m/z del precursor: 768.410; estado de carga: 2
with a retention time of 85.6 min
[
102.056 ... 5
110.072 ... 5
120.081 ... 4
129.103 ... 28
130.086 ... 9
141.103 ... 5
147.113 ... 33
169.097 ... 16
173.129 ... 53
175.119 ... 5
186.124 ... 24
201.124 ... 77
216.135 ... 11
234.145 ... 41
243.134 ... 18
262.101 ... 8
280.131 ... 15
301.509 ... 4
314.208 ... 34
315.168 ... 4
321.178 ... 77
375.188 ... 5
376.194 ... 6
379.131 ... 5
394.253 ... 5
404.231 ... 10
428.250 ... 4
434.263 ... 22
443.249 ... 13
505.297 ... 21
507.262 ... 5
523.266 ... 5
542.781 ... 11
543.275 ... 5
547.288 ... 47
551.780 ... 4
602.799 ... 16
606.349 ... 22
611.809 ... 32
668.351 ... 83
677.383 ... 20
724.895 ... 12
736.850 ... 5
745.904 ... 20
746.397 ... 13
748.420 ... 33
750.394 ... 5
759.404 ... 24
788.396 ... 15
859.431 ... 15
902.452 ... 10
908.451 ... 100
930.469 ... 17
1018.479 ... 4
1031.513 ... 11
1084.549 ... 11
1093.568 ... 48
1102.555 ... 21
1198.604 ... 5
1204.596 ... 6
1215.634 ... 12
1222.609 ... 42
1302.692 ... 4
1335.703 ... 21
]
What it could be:
#1 SLLEK[Carbamidomethyl]C[Carbamidomethyl]AATALSSK	probable
Chemical formula: C64H114N18O23S; Theoretical neutral mass: 1534.8025 Da; Matched intensity: 86%; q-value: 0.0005; Taxon: Gallus gallus; Precursor neutral mass: 1534.805 Da
Fragment assignments: imm(E) 102.056 | y1-H2O 129.103 | y1-NH3 130.086 | y1 147.113 | a2 173.129 | b2 201.124 | y2-H2O 216.135 | y2 234.145 | int(LE) 243.134 | b3 314.208 | int(EK[Carbamidomethyl]) 315.168 | y3 321.178 | int(LEK[Carbamidomethyl]) 428.250 | y4 434.263 | b4 443.249 | y5 505.297 | b9-H2O++ 507.262 | b10-H2O++ 542.781 | b10-NH3++ 543.275 | y10++ 547.288 | b10++ 551.780 | y11-H2O++ 602.799 | y6 606.349 | y11++ 611.809 | y12++ 668.351 | y7 677.383 | y13++ 724.895 | y8 748.420 | prec-H2O++ 759.404 | b6 788.396 | b7 859.431 | y9 908.451 | b8 930.469 | b9 1031.513 | b10-H2O 1084.549 | y10 1093.568 | b10 1102.555 | b11-NH3 1198.604 | y11-H2O 1204.596 | b11 1215.634 | y11 1222.609 | y12 1335.703

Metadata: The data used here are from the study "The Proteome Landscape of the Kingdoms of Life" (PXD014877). The sample: organism: Gallus gallus; fraction: high-pH fraction 7. Digestion: trypsin. Instrument = Q Exactive; fragmentation = HCD.